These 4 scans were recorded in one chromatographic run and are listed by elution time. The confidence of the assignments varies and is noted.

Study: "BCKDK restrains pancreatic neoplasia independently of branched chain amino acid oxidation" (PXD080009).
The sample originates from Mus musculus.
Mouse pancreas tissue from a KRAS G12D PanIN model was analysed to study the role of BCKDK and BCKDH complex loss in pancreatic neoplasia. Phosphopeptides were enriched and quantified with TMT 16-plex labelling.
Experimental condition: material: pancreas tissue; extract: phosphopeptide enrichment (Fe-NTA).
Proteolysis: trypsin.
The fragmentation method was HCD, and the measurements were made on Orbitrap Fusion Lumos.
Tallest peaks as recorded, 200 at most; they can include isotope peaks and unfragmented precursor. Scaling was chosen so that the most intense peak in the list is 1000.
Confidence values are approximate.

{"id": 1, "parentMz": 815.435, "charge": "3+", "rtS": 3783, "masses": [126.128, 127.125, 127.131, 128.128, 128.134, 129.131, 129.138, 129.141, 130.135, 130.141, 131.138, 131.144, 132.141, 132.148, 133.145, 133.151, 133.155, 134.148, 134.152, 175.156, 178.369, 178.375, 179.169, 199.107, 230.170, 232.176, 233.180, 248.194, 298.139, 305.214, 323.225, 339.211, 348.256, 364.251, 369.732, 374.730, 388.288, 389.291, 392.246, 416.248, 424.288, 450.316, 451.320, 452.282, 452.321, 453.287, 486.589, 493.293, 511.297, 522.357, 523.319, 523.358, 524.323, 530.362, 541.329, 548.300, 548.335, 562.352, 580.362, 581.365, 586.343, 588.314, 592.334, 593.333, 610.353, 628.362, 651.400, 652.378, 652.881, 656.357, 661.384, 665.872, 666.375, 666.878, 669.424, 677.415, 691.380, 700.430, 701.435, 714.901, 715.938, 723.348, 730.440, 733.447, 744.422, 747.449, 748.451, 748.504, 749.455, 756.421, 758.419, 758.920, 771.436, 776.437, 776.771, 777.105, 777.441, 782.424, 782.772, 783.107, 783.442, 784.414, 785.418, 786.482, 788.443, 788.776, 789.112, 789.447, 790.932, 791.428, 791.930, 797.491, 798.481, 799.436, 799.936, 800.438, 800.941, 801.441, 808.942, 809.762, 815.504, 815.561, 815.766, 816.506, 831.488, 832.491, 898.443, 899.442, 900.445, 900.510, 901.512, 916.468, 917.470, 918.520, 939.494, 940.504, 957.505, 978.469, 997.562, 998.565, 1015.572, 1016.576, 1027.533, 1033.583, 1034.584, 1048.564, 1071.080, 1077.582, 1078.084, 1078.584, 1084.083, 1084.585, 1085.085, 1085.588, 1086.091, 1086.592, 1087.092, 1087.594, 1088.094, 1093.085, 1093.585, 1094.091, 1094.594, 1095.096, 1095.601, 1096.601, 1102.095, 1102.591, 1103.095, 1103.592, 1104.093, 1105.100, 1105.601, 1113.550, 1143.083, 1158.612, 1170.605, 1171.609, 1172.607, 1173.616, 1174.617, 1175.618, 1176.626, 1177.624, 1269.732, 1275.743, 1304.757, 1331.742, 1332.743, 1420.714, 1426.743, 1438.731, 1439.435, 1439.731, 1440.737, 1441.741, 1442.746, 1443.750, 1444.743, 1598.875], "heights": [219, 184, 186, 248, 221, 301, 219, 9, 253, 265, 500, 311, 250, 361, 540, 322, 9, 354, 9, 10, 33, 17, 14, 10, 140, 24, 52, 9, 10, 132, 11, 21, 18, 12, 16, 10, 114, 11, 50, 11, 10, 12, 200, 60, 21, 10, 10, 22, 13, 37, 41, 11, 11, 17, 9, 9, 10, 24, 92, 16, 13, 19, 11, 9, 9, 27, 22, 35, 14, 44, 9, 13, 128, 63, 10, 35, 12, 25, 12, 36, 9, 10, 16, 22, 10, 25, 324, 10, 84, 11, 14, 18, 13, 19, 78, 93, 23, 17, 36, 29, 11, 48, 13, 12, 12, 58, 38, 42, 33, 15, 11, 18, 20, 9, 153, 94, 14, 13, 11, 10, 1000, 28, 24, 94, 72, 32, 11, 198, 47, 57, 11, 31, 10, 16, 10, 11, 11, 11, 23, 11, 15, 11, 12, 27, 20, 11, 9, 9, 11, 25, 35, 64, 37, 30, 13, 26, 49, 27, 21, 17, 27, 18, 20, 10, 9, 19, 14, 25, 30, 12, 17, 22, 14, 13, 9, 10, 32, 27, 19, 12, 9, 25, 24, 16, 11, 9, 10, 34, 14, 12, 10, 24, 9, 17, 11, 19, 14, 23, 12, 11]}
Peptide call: [+304.2071]-STYQDK[+304.2071]PST[+79.9663]PAEK[+304.2071] - very high
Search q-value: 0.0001; Protein: Calpastatin (Cast, P51125); Protein positions: 459-471; Neutral mass: 2443.283 Da
Interpreted peaks: 126.128 tag reporter; 127.125 tag reporter; 127.131 tag reporter; 128.128 tag reporter; 128.134 tag reporter; 129.131 tag reporter; 129.138 tag reporter; 129.141 tag reporter; 130.135 tag reporter; 130.141 tag reporter; 131.138 tag reporter; 131.144 tag reporter; 132.141 tag reporter; 132.148 tag reporter; 133.145 tag reporter; 133.151 tag reporter; 133.155 tag reporter; 134.148 tag reporter; 134.152 tag reporter; 298.139 int PAE; 305.214 tag ion; 364.251 a1; 374.730 y4^2+; 392.246 b1; 416.248 y5-H3PO4^2+; 451.320 y1; 452.321 y1 M+1; 493.293 b2; 530.362 int K[+304.2071]P; 548.335 int DK[+304.2071]; 562.352 y2-H2O; 580.362 y2; 581.365 y2 M+1; 628.362 a3; 651.400 y3; 656.357 b3; 666.375 b6^2+; 666.878 b6^2+ M+1; 714.901 b7^2+; 730.440 y4-H2O; 748.451 y4; 749.455 y4 M+1; 756.421 a4; 758.419 b8^2+; 758.920 b8^2+ M+1; 782.772 precursor-H3PO4^3+; 783.107 precursor-H3PO4^3+ M+1; 783.442 precursor-H3PO4^3+ M+2; 784.414 b4; 785.418 b4 M+1; 799.936 b9-H3PO4^2+; 800.438 b9-H3PO4^2+ M+1; 800.941 b9-H3PO4^2+ M+2; 801.441 b9-H3PO4^2+ M+3; 809.762 precursor-NH3^3+; 831.488 y5-H3PO4; 832.491 y5-H3PO4 M+1; 899.442 b5; 900.445 b5 M+1; 918.520 y6-H3PO4; 1015.572 y7-H3PO4; 1016.576 y7-H3PO4 M+1; 1113.550 y7; 1331.742 b6; 1332.743 b6 M+1; 1598.875 b9-H3PO4

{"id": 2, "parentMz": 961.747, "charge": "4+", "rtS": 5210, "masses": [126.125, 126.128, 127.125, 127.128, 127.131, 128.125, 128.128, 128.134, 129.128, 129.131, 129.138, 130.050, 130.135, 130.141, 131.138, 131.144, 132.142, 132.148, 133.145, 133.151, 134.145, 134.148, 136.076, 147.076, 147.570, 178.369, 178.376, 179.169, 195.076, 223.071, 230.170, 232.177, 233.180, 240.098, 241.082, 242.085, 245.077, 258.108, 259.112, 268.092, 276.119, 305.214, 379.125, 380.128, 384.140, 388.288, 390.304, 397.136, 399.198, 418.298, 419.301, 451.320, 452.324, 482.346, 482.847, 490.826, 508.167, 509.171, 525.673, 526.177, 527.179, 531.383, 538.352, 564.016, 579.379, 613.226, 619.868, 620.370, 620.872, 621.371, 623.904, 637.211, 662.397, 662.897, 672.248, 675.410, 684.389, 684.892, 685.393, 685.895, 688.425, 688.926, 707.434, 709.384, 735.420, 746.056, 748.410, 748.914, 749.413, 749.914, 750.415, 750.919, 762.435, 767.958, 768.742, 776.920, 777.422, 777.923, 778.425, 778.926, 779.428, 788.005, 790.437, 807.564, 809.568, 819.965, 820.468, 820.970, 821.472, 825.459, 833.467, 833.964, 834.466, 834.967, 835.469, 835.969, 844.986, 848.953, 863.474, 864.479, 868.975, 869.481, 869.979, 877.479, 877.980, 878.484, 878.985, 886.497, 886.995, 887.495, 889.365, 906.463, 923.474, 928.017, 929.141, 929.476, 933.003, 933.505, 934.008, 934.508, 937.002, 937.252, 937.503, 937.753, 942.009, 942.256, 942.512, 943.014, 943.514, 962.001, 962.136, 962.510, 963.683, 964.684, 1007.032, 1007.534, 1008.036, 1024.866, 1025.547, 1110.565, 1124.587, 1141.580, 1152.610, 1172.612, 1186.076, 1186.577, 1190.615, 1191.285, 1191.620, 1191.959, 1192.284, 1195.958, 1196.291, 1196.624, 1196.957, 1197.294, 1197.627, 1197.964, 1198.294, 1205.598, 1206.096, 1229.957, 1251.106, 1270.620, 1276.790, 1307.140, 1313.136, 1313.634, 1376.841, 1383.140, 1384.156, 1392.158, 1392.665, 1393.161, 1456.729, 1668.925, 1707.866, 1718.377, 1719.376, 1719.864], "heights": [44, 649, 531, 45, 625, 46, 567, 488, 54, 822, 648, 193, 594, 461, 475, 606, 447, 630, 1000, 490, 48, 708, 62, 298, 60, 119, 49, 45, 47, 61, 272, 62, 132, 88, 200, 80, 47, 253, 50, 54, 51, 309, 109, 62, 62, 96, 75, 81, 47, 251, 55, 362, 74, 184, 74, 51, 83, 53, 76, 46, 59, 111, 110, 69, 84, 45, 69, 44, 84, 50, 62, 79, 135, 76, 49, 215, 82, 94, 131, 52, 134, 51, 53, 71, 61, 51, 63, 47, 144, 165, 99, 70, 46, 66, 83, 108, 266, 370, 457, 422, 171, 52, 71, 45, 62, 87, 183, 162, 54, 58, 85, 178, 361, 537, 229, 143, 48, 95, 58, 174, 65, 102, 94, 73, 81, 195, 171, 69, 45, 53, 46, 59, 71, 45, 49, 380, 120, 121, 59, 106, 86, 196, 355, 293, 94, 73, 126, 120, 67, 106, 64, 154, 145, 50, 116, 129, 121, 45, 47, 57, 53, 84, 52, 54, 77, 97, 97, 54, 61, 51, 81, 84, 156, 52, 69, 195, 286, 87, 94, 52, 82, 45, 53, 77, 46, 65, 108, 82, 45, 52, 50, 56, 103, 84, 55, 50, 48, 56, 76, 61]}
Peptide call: [+304.2071]-LLK[+304.2071]PGEEPS[+79.9663]EYTDEEDTK[+304.2071]DHSK[+304.2071] - moderate; alternatively [+304.2071]-LLK[+304.2071]PGEEPSEYT[+79.9663]DEEDTK[+304.2071]DHSK[+304.2071] - very low
The fragments leave the site open.
Protein: Membrane-associated progesterone receptor component 2 (Pgrmc2, Q80UU9); Protein positions: 194-215; Neutral mass: 3842.959 Da
Interpreted peaks for the leading candidate: 126.125 tag reporter; 126.128 tag reporter; 127.125 tag reporter; 127.128 tag reporter; 127.131 tag reporter; 128.125 tag reporter; 128.128 tag reporter; 128.134 tag reporter; 129.128 tag reporter; 129.131 tag reporter; 129.138 tag reporter; 130.135 tag reporter; 130.141 tag reporter; 131.138 tag reporter; 131.144 tag reporter; 132.142 tag reporter; 132.148 tag reporter; 133.145 tag reporter; 133.151 tag reporter; 134.145 tag reporter; 134.148 tag reporter; 136.076 imm Y; 305.214 tag ion; 390.304 a1; 418.298 b1; 419.301 b1 M+1; 451.320 y1; 452.324 y1 M+1; 482.346 b3^2+; 482.847 b3^2+ M+1; 531.383 b2; 538.352 y2; 623.904 b6^2+; 662.397 y6^2+; 662.897 y6^2+ M+1; 675.410 y3; 688.425 b7^2+; 688.926 b7^2+ M+1; 790.437 y4; 848.953 y9^2+; 906.463 y10^2+; 937.252 precursor-H3PO4^4+; 937.503 precursor-H3PO4^4+ M+1; 937.753 precursor-H3PO4^4+ M+2; 963.683 b3; 964.684 b3 M+1; 1025.547 b13-H3PO4^2+; 1186.076 y15-H3PO4^2+; 1186.577 y15-H3PO4^2+ M+1; 1392.158 y19-H3PO4^2+; 1392.665 y19-H3PO4^2+ M+1; 1393.161 y19-H3PO4^2+ M+2

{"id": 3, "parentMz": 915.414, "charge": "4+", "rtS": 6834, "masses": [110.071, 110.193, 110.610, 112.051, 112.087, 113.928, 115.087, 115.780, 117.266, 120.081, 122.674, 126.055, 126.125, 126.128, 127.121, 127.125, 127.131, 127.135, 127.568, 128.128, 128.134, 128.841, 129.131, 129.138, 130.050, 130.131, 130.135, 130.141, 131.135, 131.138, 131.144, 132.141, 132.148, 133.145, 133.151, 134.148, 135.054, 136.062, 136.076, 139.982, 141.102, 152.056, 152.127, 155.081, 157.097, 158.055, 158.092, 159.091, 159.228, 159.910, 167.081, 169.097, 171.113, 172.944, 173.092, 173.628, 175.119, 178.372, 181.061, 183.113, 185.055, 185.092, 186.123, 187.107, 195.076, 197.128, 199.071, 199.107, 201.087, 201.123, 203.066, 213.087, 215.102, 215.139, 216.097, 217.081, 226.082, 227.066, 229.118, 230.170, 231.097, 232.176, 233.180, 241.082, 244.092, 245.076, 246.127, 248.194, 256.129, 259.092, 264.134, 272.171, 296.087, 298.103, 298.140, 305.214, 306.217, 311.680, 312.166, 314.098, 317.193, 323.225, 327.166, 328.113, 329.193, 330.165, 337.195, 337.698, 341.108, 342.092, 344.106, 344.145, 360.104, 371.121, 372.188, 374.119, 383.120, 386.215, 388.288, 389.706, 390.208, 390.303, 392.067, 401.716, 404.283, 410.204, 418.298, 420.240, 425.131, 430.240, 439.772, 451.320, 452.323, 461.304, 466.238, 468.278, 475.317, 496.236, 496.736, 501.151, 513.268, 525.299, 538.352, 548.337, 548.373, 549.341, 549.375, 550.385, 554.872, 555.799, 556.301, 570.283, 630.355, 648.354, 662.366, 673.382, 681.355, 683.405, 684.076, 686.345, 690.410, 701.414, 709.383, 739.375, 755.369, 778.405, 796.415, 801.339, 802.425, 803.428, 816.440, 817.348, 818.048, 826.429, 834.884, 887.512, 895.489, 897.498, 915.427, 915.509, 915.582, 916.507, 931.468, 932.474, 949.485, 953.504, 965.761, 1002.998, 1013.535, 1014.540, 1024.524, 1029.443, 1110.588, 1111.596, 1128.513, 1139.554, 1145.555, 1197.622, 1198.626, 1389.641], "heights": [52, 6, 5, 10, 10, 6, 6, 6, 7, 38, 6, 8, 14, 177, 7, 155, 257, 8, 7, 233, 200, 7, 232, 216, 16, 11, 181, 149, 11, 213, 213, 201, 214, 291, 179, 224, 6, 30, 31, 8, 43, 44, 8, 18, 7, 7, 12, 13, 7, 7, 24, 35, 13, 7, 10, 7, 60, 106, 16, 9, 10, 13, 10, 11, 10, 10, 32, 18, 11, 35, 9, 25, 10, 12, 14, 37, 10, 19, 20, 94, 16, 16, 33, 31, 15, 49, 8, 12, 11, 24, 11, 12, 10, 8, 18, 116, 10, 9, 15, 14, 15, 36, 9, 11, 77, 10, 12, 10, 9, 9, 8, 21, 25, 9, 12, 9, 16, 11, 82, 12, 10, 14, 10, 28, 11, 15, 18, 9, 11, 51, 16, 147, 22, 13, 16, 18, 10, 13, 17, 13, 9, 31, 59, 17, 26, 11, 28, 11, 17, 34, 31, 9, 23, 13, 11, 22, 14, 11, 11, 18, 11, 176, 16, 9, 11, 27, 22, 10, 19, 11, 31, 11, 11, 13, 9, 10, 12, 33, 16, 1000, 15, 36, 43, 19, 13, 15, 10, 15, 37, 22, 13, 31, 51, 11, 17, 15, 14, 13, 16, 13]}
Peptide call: [+304.2071]-LGS[+79.9663]EEEVDEDLTVDESSQDSPPSQASLTPGR - very high
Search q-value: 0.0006; Protein: Microtubule-associated protein tau (Mapt, P10637); Protein positions: 186-216; Neutral mass: 3657.627 Da
Interpreted peaks: 112.087 imm R-NH3; 126.125 tag reporter; 126.128 tag reporter; 127.121 tag reporter; 127.125 tag reporter; 127.131 tag reporter; 127.135 tag reporter; 128.128 tag reporter; 128.134 tag reporter; 129.131 tag reporter; 129.138 tag reporter; 130.131 tag reporter; 130.135 tag reporter; 130.141 tag reporter; 131.135 tag reporter; 131.138 tag reporter; 131.144 tag reporter; 132.141 tag reporter; 132.148 tag reporter; 133.145 tag reporter; 133.151 tag reporter; 134.148 tag reporter; 158.092 y1-NH3; 175.119 y1; 305.214 tag ion; 306.217 tag ion M+1; 312.166 y3-NH3; 329.193 y3; 390.303 a1; 418.298 b1; 430.240 y4; 475.317 b2; 555.799 y11^2+; 556.301 y11^2+ M+1; 630.355 y6; 673.382 b4-H3PO4; 755.369 y15-H2O^2+; 802.425 b5-H3PO4; 803.428 b5-H3PO4 M+1; 931.468 b6-H3PO4; 932.474 b6-H3PO4 M+1; 1013.535 y10; 1014.540 y10 M+1; 1029.443 b6; 1110.588 y11; 1111.596 y11 M+1; 1128.513 b7; 1145.555 b8-H3PO4; 1197.622 y12; 1198.626 y12 M+1; 1389.641 b10-H3PO4

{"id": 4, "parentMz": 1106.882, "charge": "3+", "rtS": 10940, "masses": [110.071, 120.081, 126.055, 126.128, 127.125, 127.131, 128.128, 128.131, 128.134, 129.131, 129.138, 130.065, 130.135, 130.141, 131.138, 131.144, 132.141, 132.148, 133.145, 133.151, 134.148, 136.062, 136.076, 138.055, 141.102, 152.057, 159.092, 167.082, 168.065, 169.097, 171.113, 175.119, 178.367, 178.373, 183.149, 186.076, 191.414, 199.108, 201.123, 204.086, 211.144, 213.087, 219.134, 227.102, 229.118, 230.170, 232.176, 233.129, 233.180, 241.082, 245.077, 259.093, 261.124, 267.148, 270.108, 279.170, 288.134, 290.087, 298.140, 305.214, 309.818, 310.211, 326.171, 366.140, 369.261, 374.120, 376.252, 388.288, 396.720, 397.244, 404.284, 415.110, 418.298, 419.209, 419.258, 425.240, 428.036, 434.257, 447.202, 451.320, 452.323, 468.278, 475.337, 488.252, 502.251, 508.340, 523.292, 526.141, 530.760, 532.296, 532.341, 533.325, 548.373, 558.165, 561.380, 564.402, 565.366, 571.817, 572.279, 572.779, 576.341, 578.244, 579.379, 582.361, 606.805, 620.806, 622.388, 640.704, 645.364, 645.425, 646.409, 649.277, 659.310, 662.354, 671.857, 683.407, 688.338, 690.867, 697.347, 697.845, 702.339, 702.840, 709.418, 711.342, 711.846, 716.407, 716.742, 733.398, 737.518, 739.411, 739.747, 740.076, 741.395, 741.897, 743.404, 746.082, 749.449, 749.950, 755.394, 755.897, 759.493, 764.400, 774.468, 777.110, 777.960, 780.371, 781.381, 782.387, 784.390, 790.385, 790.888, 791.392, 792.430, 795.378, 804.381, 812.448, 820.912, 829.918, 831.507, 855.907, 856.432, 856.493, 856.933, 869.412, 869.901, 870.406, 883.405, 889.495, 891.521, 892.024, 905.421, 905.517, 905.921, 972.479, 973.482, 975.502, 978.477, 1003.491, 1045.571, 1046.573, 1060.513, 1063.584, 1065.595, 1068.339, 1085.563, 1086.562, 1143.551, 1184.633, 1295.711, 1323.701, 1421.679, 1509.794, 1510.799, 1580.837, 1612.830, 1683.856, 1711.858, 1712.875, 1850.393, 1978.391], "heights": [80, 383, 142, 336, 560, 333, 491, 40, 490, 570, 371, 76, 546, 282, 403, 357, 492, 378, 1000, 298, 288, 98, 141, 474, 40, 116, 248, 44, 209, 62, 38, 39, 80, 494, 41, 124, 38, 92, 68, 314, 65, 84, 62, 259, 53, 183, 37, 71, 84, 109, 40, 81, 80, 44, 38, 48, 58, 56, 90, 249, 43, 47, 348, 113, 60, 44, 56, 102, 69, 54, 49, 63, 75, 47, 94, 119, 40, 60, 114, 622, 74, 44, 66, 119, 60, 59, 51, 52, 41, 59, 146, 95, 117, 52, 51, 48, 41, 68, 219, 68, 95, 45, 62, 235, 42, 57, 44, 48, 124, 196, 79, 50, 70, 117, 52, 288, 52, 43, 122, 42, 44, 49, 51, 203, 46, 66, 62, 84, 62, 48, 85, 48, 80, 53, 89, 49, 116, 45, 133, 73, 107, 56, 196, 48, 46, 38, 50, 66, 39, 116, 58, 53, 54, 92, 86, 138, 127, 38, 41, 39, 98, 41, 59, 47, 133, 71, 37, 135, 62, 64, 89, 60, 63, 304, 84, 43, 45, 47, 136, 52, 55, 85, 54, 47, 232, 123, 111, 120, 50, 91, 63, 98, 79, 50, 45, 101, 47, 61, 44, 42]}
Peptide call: [+304.2071]-RDS[+79.9663]FIGTPYWMAPEVVLC[+57.0215]ETMK[+304.2071] - very high
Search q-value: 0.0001; Protein: Serine/threonine-protein kinase 10 (Stk10, O55098); Protein positions: 189-210; Neutral mass: 3317.624 Da
Interpreted peaks: 120.081 imm F; 126.128 tag reporter; 127.125 tag reporter; 127.131 tag reporter; 128.128 tag reporter; 128.131 tag reporter; 128.134 tag reporter; 129.131 tag reporter; 129.138 tag reporter; 130.135 tag reporter; 130.141 tag reporter; 131.138 tag reporter; 131.144 tag reporter; 132.141 tag reporter; 132.148 tag reporter; 133.145 tag reporter; 133.151 tag reporter; 134.148 tag reporter; 136.076 imm Y; 159.092 imm W; 298.140 int APE; 305.214 tag ion; 326.171 int PEV; 396.720 b4-H3PO4^2+; 425.240 int PEVV; 447.202 int PYW; 451.320 y1; 452.323 y1 M+1; 502.251 b5^2+; 530.760 b6^2+; 532.296 b7-H3PO4^2+; 572.279 b7-H2O^2+; 572.779 b7-H2O^2+ M+1; 576.341 b2; 578.244 int PYWM; 582.361 y2; 620.806 b8-H2O^2+; 645.364 b3-H3PO4; 649.277 int PYWMA; 662.354 b9-H3PO4^2+; 683.407 y3; 702.339 b9-H2O^2+; 702.840 b9-H2O^2+ M+1; 711.342 b9^2+; 711.846 b9^2+ M+1; 792.430 b4-H3PO4; 795.378 b10-H2O^2+; 804.381 b10^2+; 812.448 y4; 820.912 b11-H3PO4^2+; 856.432 y12^2+; 856.933 y12^2+ M+1; 869.901 b11^2+; 870.406 b11^2+ M+1; 905.421 b12^2+; 905.517 b5-H3PO4; 905.921 b12^2+ M+1; 972.479 y5; 973.482 y5 M+1; 975.502 a5; 1003.491 b5; 1060.513 b6; 1063.584 b7-H3PO4; 1085.563 y6; 1086.562 y6 M+1; 1143.551 b7-H2O; 1184.633 y7; 1323.701 b9-H3PO4; 1421.679 b9; 1509.794 y10; 1510.799 y10 M+1; 1580.837 y11; 1711.858 y12; 1712.875 y12 M+1